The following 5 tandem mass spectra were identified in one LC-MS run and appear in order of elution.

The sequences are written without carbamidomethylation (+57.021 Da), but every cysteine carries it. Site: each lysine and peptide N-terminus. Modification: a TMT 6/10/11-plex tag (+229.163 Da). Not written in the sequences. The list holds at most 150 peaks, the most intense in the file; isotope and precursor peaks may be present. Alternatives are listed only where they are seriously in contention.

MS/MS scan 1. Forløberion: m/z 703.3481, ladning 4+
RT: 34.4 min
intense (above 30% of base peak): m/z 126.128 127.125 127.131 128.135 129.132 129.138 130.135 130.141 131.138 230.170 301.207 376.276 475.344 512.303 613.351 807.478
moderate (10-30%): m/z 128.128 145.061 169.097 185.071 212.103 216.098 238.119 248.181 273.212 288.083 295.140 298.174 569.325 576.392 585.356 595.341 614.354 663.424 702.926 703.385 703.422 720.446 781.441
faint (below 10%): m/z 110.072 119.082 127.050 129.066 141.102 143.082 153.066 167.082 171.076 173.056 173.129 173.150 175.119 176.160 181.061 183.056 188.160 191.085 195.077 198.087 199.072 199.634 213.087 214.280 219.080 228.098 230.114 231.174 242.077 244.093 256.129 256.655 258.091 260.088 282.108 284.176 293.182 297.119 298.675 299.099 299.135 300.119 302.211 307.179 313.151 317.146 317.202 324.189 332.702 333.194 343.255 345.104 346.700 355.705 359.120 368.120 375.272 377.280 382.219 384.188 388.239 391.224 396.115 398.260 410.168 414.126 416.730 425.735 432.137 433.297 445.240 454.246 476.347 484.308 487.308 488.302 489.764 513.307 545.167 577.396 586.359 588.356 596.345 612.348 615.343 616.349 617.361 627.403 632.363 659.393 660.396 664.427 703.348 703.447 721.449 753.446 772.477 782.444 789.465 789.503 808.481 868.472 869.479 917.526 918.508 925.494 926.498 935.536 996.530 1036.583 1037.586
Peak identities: reporter (126.128), int(SG-H2O) (127.050), reporter (127.125), reporter (127.131), reporter (128.128), reporter (128.135), int(GA) (129.066), reporter (129.132), reporter (129.138), reporter (130.135), reporter (130.141), reporter (131.138), int(PA-CO) (141.102), int(SG) (145.061), int(PA) (169.097), int(N[+0.9840]G) (173.056), int(SM-CO) (191.085), int(NT-H2O) (198.087), int(PN) (212.103), int(NT) (216.098), int(SM) (219.080), int(QT) (230.114), tag ion (230.170), tag ion M+1 (231.174), int(PAS-H2O) (238.119), int(DGS-H2O) (242.077), int(GAN[+0.9840]) (244.093), int(PAS) (256.129), int(DGS) (260.088), a1 (273.212), int(N[+0.9840]GD) (288.083), int(PNT-H2O) (295.140), int(SQT-H2O) (299.135), b1 (301.207), b1 M+1 (302.211), int(PNT) (313.151), int(SQT) (317.146), int(N[+0.9840]GDG) (345.104), int(AN[+0.9840]GD) (359.120), y1 (376.276), y1 M+1 (377.280), int(NTPA) (384.188), b2 (398.260), y2 (475.344), y2 M+1 (476.347), a3 (484.308), b3 (512.303), b3 M+1 (513.307), y3 (576.392), y3 M+1 (577.396), a4 (585.356), a4 M+1 (586.359), b4-H2O (595.341), b4-H2O M+1 (596.345), b4 (613.351), b4 M+1 (614.354), y4 (663.424), y4 M+1 (664.427), y5 (720.446), y5 M+1 (721.449), a6 (753.446), b6 (781.441), b6 M+1 (782.444), y6-H2O (789.465), y6 (807.478), y6 M+1 (808.481), b7 (868.472), b7 M+1 (869.479), y7-H2O (917.526), y7-NH3 (918.508), b8 (925.494), b8 M+1 (926.498), y7 (935.536), b9 (996.530), y8 (1036.583), y8 M+1 (1037.586)
Hits:
1) APNTPASGAN[+0.9840]GDGSMSQTQSGSTVK at M+1	85%
2) other	15%
Modified residues: deamidation on N10

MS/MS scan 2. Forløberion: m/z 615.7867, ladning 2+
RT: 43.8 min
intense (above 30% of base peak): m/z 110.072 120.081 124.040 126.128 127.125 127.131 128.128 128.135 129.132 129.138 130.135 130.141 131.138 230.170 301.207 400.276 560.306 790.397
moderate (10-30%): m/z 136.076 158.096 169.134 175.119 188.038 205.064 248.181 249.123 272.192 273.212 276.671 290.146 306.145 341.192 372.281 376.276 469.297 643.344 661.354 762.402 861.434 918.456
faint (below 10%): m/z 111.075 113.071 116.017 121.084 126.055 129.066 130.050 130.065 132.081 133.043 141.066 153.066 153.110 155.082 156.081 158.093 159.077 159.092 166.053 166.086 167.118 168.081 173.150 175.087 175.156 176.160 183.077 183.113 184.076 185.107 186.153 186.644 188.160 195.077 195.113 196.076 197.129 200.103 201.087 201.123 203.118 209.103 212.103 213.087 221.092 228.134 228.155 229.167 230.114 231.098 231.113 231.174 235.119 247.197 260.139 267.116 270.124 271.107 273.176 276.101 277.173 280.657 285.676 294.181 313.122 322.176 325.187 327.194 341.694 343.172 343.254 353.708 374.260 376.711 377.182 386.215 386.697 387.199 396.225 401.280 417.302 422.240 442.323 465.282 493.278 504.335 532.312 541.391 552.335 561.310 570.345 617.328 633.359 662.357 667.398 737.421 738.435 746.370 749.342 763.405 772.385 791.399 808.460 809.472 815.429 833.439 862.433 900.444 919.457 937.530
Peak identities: imm(F) (120.081), imm(F) M+1 (121.084), reporter (126.128), reporter (127.125), reporter (127.131), reporter (128.128), reporter (128.135), reporter (129.132), reporter (129.138), reporter (130.135), reporter (130.141), reporter (131.138), imm(C(cam)) (133.043), y1 (166.086), tag ion (230.170), tag ion M+1 (231.174), y2-CH4SO (249.123), a1 (273.212), int(AGM[+15.9949]) (276.101), b1 (301.207), y3-CH4SO (306.145), y2 (313.122), a2 (372.281), y4-CH4SO (377.182), b2 (400.276), b2 M+1 (401.280), a3 (532.312), b3 (560.306), b3 M+1 (561.310), a4 (633.359), b4-H2O (643.344), b4 (661.354), b4 M+1 (662.357), a5 (762.402), a5 M+1 (763.405), b5-H2O (772.385), b5 (790.397), b5 M+1 (791.399), a6 (833.439), b6 (861.434), b6 M+1 (862.433), b7-H2O (900.444), b7 (918.456), b7 M+1 (919.457)
Hits:
1) AVCTEAGM[+15.9949]F	99%
Modified residues: oxidation on M8; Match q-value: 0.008

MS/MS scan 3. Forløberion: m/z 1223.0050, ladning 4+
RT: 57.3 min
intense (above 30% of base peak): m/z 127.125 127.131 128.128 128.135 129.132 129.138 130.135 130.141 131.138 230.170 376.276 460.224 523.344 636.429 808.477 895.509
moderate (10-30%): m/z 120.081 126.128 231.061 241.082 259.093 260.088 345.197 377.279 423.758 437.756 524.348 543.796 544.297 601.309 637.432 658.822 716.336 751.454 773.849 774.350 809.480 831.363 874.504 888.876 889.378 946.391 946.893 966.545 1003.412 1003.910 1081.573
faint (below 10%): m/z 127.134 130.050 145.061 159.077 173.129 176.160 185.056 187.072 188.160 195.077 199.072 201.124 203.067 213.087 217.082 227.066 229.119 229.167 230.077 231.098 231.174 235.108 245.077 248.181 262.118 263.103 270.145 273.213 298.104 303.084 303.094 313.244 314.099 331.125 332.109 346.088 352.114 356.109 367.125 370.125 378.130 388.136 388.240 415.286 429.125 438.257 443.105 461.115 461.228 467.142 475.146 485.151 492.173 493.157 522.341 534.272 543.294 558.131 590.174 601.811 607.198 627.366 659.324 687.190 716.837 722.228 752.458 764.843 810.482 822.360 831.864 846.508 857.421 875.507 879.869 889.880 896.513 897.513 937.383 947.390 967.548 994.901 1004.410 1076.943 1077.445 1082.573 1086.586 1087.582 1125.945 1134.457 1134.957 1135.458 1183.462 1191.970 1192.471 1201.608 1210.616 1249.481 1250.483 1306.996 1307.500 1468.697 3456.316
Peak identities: imm(F) (120.081), reporter (126.128), reporter (127.125), reporter (127.131), reporter (127.134), reporter (128.128), reporter (128.135), reporter (129.132), reporter (129.138), reporter (130.135), reporter (130.141), reporter (131.138), int(SG) (145.061), int(AS) (159.077), int(TV-CO) (173.129), int(DA) (187.072), int(DT-H2O) (199.072), int(TV) (201.124), int(DD-CO) (203.067), int(PD) (213.087), int(DT) (217.082), int(ED-H2O) (227.066), int(VE) (229.119), int(DN) (230.077), tag ion (230.170), int(DD) (231.061), int(EE-CO) (231.098), tag ion M+1 (231.174), int(FD-CO) (235.108), int(EE-H2O) (241.082), int(ED) (245.077), int(EE) (259.093), int(SGD) (260.088), int(NF) (262.118), int(FD) (263.103), int(DDT-H2O) (314.099), int(DASG) (331.125), int(DDT) (332.109), b1 (345.197), int(DDD) (346.088), int(EEE-H2O) (370.125), y1 (376.276), y1 M+1 (377.279), int(FDD) (378.130), int(EEE) (388.136), int(GK) (415.286), b4^2 (437.756), b4^2 M+1 (438.257), b2 (460.224), int(DDDD) (461.115), b2 M+1 (461.228), int(DDNF) (492.173), int(FDDD) (493.157), y2 (523.344), y2 M+1 (524.348), b6^2 (543.796), b6^2 M+1 (544.297), b7^2 (601.309), b7^2 M+1 (601.811), int(DGKP) (627.366), y3 (636.429), y3 M+1 (637.432), b8^2 (658.822), b8^2 M+1 (659.324), b9^2 (716.336), b9^2 M+1 (716.837), y4 (751.454), y4 M+1 (752.458), b10-H2O^2 (764.843), b10^2 (773.849), b10^2 M+1 (774.350), y5 (808.477), y5 M+1 (809.480), y5 M+2 (810.482), b11-H2O^2 (822.360), b11^2 (831.363), b11^2 M+1 (831.864), a4 (846.508), b4 (874.504), b4 M+1 (875.507), b12-H2O^2 (879.869), b12^2 (888.876), b12^2 M+1 (889.378), b12^2 M+2 (889.880), y6 (895.509), y6 M+1 (896.513), y6 M+2 (897.513), b13-H2O^2 (937.383), b13^2 (946.391), b13^2 M+1 (946.893), b13^2 M+2 (947.390), y7 (966.545), y7 M+1 (967.548), b14-NH3^2 (994.901), b14^2 (1003.412), b14^2 M+1 (1003.910), b14^2 M+2 (1004.410), b15^2 (1076.943), b15^2 M+1 (1077.445), y8 (1081.573), y8 M+1 (1082.573), b6 (1086.586), b6 M+1 (1087.582), b16-NH3^2 (1125.945), b16^2 (1134.457), b16^2 M+1 (1134.957), b16^2 M+2 (1135.458), b17-NH3^2 (1183.462), b17^2 (1191.970), b17^2 M+1 (1192.471), b7 (1201.608), y9 (1210.616), b18^2 (1249.481), b19^2 (1306.996), b19^2 M+1 (1307.500), y11 (1468.697), y28 (3456.316)
Hits:
1) DDGKPDDDDDDDDNFDDDDNFDDDTVEEEDASGDLFK at M+2	90%
2) DDGKPDDDDDDDDNFDDDDN[+0.9840]FDDDTVEEEDASGDLFK at M+1	5%
The extra dalton could be deamidation or an isotope peak.
Modified residues: only the fixed ones

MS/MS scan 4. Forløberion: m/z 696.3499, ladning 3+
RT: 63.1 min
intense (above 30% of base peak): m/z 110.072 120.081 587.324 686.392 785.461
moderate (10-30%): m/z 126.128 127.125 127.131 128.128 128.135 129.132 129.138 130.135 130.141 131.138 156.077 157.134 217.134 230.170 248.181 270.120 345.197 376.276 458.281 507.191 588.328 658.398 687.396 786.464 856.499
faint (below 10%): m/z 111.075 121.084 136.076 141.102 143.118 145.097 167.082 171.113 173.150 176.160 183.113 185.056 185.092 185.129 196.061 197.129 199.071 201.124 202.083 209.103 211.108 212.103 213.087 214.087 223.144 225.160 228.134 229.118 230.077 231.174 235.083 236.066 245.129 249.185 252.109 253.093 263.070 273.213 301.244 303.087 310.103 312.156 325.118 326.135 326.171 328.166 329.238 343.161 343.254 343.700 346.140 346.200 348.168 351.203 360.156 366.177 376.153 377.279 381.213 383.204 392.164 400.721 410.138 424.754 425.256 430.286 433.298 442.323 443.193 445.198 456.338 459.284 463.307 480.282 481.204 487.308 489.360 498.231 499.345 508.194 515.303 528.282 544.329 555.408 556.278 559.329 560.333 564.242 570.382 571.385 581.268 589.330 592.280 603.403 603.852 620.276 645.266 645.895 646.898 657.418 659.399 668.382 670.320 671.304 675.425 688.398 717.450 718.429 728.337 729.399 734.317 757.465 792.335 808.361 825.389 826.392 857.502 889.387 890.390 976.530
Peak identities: imm(H) (110.072), imm(H) M+1 (111.075), imm(F) (120.081), imm(F) M+1 (121.084), reporter (126.128), reporter (127.125), reporter (127.131), reporter (128.128), reporter (128.135), reporter (129.132), reporter (129.138), reporter (130.135), reporter (130.141), reporter (131.138), int(VA-CO) (143.118), y1 (156.077), int(AI-CO) (157.134), int(VA) (171.113), int(DP-CO) (185.092), int(AI) (185.129), int(EV-CO) (201.124), int(ND-CO) (202.083), int(EV-H2O) (211.108), int(DP) (213.087), int(PF-CO) (217.134), int(IN) (228.134), int(EV) (229.118), int(ND) (230.077), tag ion (230.170), tag ion M+1 (231.174), int(PF) (245.129), y2-H2O (252.109), y2-NH3 (253.093), int(M[+15.9949]D) (263.070), y2 (270.120), int(IND) (343.161), b1 (345.197), b1 M+1 (346.200), int(DPF) (360.156), y3-NH3 (366.177), int(M[+15.9949]DL) (376.153), y3 (383.204), int(PFM[+15.9949]) (392.164), int(FM[+15.9949]D) (410.138), a2 (430.286), y7^2 (445.198), b2 (458.281), b2 M+1 (459.284), y4-NH3 (481.204), y4 (498.231), int(DPFM[+15.9949]) (507.191), int(DPFM[+15.9949]) M+1 (508.194), a3 (559.329), a3 M+1 (560.333), y5-CH4SO (581.268), b3 (587.324), b3 M+1 (588.328), b3 M+2 (589.330), int(PFM[+15.9949]DL) (620.276), y5 (645.266), a4 (658.398), a4 M+1 (659.399), b4-H2O (668.382), b4 (686.392), b4 M+1 (687.396), b4 M+2 (688.398), y6-CH4SO (728.337), int(PFM[+15.9949]DLN) (734.317), a5 (757.465), b5 (785.461), b5 M+1 (786.464), y6 (792.335), y7-CH4SO (825.389), y7-CH4SO M+1 (826.392), b6 (856.499), b6 M+1 (857.502), y7 (889.387), y7 M+1 (890.390)
Hits:
1) DIEVVAINDPFM[+15.9949]DLNH	99%
Modified residues: oxidation on M12; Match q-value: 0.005

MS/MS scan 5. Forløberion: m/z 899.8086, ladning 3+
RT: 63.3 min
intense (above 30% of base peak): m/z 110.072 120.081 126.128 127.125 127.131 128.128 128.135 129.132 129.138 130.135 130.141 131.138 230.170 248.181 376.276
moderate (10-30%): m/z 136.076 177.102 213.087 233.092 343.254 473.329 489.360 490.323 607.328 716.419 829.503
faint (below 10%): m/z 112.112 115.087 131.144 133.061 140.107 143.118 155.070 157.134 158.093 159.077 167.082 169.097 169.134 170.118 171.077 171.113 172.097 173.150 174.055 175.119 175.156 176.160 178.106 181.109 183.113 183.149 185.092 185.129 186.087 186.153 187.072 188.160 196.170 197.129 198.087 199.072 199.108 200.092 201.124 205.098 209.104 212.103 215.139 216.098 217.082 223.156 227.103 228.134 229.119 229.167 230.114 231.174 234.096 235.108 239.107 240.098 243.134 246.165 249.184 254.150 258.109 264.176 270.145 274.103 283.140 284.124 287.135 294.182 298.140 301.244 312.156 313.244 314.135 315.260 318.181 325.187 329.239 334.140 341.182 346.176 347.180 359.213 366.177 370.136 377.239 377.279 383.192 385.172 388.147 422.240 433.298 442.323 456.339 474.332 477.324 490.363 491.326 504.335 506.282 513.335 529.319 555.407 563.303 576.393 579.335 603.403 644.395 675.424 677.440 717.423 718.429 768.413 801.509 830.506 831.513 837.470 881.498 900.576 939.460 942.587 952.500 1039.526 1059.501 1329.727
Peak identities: imm(F) (120.081), reporter (126.128), reporter (127.125), reporter (127.131), reporter (128.128), reporter (128.135), reporter (129.132), reporter (129.138), reporter (130.135), reporter (130.141), reporter (131.138), reporter (131.144), int(GSA-H2O) (198.087), int(GSA) (216.098), int(IGG) (228.134), tag ion (230.170), tag ion M+1 (231.174), int(SAD) (274.103), a1 (315.260), b1 (343.254), y1 (376.276), y1 M+1 (377.279), y2 (489.360), b2 (490.323), y2 M+1 (490.363), b2 M+1 (491.326), y3 (576.393), y4 (677.440), b4 (716.419), b4 M+1 (717.423), b4 M+2 (718.429), a5 (801.509), b5 (829.503), b5 M+1 (830.506), b5 M+2 (831.513), y5 (837.470), b6 (942.587), y6 (952.500), y7 (1039.526), b11 (1329.727)
Hits:
1) IFPELIGGSADLSESN[+0.9840]CTSLK	90%
Modified residues: deamidation on N16

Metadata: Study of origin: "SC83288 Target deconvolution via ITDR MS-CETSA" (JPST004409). Source organism: Plasmodium falciparum. Target deconvolution of the antimalarial compound SC83288 in live Plasmodium falciparum using isothermal dose-response mass spectrometry cellular thermal shift assay (ITDR-MS-CETSA). Cells were treated with a 10-point drug concentration range plus DMSO, heated at one of four temperatures (37, 50, 55, 60 °C), and the dose series was multiplexed by TMT labelling and split into 20 high-pH fractions per temperature. Live parasite cells treated with SC83288 dose series or DMSO, heat challenged, soluble proteins digested, TMT labelled (DMSO TMT131, highest dose TMT126), pooled, high-pH reversed-phase fractionated into 20 fractions, analysed on Q Exactive. Recorded for this sample: run type: fraction series; material: live cells; treatment: SC83288 dose series and vehicle (DMSO); thermal challenge temperature: 37 °C; TMT channels: 10-point SC83288 concentration range and DMSO; fraction: 8. The enzyme used for digestion was trypsin. Instrument = Q Exactive; fragmentation = HCD.